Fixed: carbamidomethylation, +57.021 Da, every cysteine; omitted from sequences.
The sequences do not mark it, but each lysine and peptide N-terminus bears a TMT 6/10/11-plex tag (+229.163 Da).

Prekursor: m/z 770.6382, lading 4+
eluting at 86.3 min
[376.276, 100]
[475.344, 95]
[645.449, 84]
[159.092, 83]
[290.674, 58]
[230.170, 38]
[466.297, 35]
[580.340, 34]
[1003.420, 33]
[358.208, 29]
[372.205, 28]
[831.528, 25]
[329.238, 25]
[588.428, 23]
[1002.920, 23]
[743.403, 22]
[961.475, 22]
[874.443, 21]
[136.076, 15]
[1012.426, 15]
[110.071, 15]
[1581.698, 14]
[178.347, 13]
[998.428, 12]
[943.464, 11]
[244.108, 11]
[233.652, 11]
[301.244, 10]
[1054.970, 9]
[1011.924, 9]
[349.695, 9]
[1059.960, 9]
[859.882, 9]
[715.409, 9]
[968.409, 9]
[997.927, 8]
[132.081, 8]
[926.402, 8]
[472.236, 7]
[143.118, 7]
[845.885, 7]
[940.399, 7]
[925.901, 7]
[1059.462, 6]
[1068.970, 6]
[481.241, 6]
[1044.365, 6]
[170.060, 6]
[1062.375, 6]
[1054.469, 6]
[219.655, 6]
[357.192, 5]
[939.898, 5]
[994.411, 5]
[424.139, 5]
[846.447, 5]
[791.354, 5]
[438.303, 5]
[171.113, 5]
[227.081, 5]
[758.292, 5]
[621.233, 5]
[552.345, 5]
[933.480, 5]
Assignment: VHNYMSPTFCDHCGSLLWGLVK
Posterior probability: 99%
PTMs: only the fixed ones | Chemical formula: C133[13C]8H213N33[15N]2O36S3 | Calculated monoisotopic mass: 3078.5284 Da | Mass error: -1.5 ppm | Share of listed intensity explained: 86% | Bonds covered: 16 of 21 | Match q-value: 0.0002 | Protein match: Protein kinase C delta type (PRKCD, Q05655) | Position in protein: 235-256 | Species: Homo sapiens
Fragment ions: 110.071 -> Imm-H | 136.076 -> Imm-Y | 143.118 -> int GL-CO | 159.092 -> Imm-W | 171.113 -> int GL | 230.170 -> cleaved tag | 233.652 -> b2(2+) | 244.108 -> int WG | 290.674 -> b3(2+) | 301.244 -> a1 | 329.238 -> b1 | 357.192 -> int LWG | 372.205 -> b4(2+) | 376.276 -> y1 | 438.303 -> a2 | 466.297 -> b2 | 472.236 -> b6-H2O(2+) | 475.344 -> y2 | 481.241 -> b6(2+) | 552.345 -> a3 | 580.340 -> b3 | 588.428 -> y3 | 621.233 -> int PTFCD | 645.449 -> y4 | 715.409 -> a4 | 743.403 -> b4 | 758.292 -> int PTFCDH | 791.354 -> b11(2+) | 831.528 -> y5 | 846.447 -> a5 | 859.882 -> b12(2+) | 874.443 -> b5 | 933.480 -> a6 | 939.898 -> b13(2+) | 940.399 -> b13(2+) isotope | 943.464 -> b6-H2O | 961.475 -> b6 | 968.409 -> b14(2+) | 1002.920 -> b15-H2O(2+) | 1003.420 -> b15-NH3(2+) | 1011.924 -> b15(2+) | 1012.426 -> b15(2+) isotope | 1059.462 -> b16-H2O(2+) | 1059.960 -> b16-NH3(2+) | 1581.698 -> b11

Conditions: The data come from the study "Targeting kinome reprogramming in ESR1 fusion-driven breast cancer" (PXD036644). Species listed for the study: Homo sapiens and Mus musculus. Conditions of this sample: material: patient-derived xenograft tumor; clinical group: ER-positive breast cancer; fraction: 05. Protease for the digest: trypsin. Fragment spectra were generated by HCD and measured on LTQ Orbitrap.